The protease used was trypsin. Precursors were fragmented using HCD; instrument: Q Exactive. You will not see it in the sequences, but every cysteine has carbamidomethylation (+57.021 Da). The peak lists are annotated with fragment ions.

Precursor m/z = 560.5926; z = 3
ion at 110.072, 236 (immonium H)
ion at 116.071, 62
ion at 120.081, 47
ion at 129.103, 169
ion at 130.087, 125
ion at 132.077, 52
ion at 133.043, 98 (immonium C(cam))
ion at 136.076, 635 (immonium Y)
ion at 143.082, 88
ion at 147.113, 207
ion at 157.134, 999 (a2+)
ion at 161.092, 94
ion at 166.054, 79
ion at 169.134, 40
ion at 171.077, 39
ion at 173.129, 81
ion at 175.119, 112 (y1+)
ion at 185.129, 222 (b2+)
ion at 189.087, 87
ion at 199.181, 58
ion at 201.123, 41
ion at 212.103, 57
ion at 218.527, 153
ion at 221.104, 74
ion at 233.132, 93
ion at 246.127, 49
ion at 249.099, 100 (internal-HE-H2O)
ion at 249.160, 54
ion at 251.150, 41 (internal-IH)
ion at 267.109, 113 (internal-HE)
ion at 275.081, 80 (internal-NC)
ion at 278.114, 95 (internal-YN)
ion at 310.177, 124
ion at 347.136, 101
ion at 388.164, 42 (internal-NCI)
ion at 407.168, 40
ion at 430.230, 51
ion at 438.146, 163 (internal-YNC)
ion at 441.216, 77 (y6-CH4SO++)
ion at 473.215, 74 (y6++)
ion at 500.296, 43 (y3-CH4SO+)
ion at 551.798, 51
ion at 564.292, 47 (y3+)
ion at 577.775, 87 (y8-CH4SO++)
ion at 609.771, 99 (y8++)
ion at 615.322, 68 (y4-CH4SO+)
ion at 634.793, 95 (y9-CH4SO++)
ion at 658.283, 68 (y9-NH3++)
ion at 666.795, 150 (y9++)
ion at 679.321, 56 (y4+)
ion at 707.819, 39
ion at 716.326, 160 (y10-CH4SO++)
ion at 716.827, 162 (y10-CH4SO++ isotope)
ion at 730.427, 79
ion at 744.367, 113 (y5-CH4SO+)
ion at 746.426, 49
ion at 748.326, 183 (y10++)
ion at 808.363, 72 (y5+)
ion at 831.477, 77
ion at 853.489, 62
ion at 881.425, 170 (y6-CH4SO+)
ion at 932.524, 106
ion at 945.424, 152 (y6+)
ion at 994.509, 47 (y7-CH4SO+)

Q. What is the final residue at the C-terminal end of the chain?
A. Arginine, i.e. R.

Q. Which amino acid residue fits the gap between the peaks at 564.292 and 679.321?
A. Observed 115.029, residue mass 115.027, matched to aspartate (D).

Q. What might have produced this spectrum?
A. ALYNCIHEDM[+15.9949]K[+114.0429]R [0.99]

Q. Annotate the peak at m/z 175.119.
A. The peak at m/z 175.119 belongs to y1+, i.e. the last residue (R), charge 1+.

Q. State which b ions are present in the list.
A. b2.

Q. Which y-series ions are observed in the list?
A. y1, y3, y4, y5, y6, y8, y9 and y10.